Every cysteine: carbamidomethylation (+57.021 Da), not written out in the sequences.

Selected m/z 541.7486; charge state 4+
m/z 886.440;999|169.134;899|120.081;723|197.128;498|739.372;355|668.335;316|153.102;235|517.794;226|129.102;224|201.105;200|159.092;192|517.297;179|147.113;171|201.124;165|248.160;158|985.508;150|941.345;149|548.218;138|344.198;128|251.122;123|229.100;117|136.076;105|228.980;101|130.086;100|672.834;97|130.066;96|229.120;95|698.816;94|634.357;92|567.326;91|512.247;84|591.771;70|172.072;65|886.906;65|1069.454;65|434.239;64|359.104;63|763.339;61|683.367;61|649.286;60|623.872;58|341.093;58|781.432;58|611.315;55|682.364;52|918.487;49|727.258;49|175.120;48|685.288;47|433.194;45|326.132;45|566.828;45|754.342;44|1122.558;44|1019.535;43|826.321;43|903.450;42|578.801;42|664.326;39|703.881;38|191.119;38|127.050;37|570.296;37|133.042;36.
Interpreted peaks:
mz,ion
120.081,Imm-F
129.102,y(1)-H2O+
130.086,y(1)-NH3+
147.113,y(1)+
159.092,Imm-W
201.105,a(2)+
229.100,b(2)+
248.160,y(2)+
433.194,b(4)+
434.239,y(3)+
548.218,b(5)+
570.296,y(9)-NH3++
578.801,y(9)++
634.357,y(5)+
664.326,y(11)-NH3++
672.834,y(11)++
781.432,y(6)+
918.487,y(7)+
1019.535,y(8)+
Ranked matches:
#1 PMFGDNGTGMHTHFSLWTK (0.99)
Chemical formula: C97H138N26O27S2 | Calculated mass: 2162.9666 Da | Explained intensity: 29% | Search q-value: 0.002 | Neutral mass: 2162.965 Da | Residues the ladder does not order: P1-M2, F3-G4, N6-T8, G9-M10, S15-L16

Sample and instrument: Experimental condition: organism: Metallosphaera javensis and Candidatus Micrarchaeota ARM-1; material: whole cells; treatment: co-culture with symbiont ARM-1. The protease used was trypsin. How were the spectra acquired? On Orbitrap Exploris 480, using HCD.